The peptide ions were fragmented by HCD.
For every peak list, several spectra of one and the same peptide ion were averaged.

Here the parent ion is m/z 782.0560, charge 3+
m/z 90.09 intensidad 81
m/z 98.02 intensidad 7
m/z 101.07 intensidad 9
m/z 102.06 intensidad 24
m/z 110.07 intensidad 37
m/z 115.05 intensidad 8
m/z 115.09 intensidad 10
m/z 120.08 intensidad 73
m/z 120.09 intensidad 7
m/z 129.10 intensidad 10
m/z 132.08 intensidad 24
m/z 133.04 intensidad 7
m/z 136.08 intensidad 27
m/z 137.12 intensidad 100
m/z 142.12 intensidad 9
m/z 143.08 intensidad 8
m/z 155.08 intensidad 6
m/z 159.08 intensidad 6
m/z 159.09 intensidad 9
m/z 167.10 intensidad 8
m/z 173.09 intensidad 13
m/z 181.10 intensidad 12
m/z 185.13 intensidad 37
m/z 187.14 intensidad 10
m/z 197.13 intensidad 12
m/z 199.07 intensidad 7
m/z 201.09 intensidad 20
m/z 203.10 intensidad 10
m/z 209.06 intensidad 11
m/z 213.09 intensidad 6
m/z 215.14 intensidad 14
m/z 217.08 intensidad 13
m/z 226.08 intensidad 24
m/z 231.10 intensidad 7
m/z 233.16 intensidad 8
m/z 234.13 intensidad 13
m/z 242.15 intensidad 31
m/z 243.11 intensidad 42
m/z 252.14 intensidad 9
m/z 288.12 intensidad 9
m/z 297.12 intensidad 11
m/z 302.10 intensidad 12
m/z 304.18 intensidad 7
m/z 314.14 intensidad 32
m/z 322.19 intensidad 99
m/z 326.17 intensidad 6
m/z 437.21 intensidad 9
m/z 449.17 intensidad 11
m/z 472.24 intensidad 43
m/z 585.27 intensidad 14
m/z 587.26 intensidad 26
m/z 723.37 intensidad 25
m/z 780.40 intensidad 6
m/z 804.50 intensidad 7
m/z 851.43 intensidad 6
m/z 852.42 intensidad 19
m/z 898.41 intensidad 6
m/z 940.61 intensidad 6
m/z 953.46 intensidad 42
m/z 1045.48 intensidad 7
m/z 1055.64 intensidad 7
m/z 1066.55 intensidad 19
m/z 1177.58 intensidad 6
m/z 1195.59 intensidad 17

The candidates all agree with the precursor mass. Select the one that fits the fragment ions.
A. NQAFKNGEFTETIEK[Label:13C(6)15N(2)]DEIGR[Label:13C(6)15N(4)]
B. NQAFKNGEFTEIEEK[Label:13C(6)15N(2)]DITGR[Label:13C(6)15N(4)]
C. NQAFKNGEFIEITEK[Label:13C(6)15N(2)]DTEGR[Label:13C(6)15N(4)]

NQAFKNGEFIEITEK[Label:13C(6)15N(2)]DTEGR[Label:13C(6)15N(4)], choice C. b and y ions matched: 4 for A, 4 for B and 11 for C.

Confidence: firm, 99%
Labelled peaks: [(185.13, "y1"), (242.15, "y2"), (472.24, "y4"), (587.26, "y5"), (723.37, "y6"), (852.42, "y7"), (953.46, "y8"), (1066.55, "y9"), (1195.59, "y10"), (243.11, "b2"), (314.14, "b3"), (1177.58, "y10-H2O"), (226.08, "b2-NH3"), (297.12, "b3-NH3"), (288.12, "TEG internal"), (101.07, "imm(Q)"), (102.06, "imm(E)"), (120.08, "imm(F)")]